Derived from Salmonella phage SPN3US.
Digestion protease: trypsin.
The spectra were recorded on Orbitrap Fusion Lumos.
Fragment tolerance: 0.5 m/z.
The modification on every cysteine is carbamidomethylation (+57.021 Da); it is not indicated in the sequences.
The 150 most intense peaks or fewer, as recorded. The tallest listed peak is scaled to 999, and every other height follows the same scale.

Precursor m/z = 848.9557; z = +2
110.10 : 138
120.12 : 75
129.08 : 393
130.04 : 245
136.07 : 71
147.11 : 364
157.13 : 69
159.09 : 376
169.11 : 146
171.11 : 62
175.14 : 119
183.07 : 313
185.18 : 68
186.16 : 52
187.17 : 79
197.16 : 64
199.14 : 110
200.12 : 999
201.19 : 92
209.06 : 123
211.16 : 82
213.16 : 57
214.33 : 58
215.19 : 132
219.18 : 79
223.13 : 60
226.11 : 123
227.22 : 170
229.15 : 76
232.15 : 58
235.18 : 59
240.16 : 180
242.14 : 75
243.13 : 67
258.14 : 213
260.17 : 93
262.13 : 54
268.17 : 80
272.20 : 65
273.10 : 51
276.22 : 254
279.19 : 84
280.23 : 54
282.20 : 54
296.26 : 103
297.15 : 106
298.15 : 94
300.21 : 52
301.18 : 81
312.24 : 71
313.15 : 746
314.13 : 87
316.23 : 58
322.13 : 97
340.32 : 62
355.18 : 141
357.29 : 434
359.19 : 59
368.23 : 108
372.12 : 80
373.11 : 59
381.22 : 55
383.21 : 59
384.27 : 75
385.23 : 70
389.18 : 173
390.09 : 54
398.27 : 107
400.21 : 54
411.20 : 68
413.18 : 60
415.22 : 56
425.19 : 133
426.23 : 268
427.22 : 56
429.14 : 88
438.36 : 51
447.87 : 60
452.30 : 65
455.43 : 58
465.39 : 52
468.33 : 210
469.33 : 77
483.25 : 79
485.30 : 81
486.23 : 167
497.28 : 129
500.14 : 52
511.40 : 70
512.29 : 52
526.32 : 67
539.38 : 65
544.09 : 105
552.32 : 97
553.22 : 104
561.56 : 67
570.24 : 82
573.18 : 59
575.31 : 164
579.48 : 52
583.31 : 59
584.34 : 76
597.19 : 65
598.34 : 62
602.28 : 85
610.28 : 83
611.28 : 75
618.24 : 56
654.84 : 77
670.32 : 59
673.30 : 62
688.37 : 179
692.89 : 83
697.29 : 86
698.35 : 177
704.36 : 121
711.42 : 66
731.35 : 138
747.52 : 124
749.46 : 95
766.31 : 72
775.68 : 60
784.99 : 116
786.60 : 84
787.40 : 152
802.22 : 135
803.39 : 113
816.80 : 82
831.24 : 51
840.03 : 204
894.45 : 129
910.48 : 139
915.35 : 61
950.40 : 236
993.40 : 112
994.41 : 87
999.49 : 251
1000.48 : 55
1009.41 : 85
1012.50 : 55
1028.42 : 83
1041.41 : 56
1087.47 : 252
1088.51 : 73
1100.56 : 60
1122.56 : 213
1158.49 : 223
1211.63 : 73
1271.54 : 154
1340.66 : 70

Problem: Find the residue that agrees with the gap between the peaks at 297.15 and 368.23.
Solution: The gap comes to 71.08. The residue that fits is alanine (A), residue mass 71.04.

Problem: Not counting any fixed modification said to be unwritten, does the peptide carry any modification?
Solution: No modification to report.

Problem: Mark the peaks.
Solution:
y1	147.11
y2	276.22
y3	389.18
y4	575.31
y5	704.36
y6	803.39
y8	999.49
y9	1100.56
y14^2+	784.99
b2	226.11
b3	297.15
b4	368.23
b5	483.25
b6	597.19
b7	698.35
b9	894.45
b10	993.40
b11	1122.56
y1-18	129.08
y2-18	258.14
b2-17	209.06
b3-18	279.19
a4	340.32
a7	670.32
precursor-18^2+	840.03
W immonium	159.09
y3 isotope	390.09
b10 isotope	994.41
y8 isotope	1000.48

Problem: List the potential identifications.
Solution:
* KPAADNTPVVEWLEK [0.90]

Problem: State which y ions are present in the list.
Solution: y1, y2, y3, y4, y5, y6, y8, y9 and y14.